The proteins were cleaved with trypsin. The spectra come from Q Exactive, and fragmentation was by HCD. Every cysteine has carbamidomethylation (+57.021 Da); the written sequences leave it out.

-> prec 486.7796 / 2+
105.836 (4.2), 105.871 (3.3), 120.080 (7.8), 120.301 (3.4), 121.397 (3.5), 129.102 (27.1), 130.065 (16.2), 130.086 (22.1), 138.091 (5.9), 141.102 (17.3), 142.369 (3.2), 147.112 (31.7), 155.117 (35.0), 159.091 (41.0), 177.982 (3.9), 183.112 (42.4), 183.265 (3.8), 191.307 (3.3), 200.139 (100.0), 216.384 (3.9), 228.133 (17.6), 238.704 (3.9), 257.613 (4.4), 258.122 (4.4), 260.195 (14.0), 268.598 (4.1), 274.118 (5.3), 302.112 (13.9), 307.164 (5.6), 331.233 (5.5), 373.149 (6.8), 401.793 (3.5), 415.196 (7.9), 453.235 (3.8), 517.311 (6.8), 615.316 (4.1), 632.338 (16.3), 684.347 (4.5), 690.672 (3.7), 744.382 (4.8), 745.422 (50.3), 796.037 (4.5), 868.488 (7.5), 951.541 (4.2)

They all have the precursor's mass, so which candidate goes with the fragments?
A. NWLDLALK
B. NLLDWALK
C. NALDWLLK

B fits best.

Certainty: confident
Peak assignments: 200.139 a2; 745.422 y6; 159.091 immonium W; 147.112 y1; 129.102 y1-H2O; 130.086 y1-NH3; 228.133 b2; 632.338 y5; 260.195 y2; 302.112 internal-DW; 415.196 internal-LDW; 373.149 internal-DWA; 517.311 y4; 331.233 y3; 274.118 internal-DW-CO; 258.122 internal-WA; 615.316 y5-NH3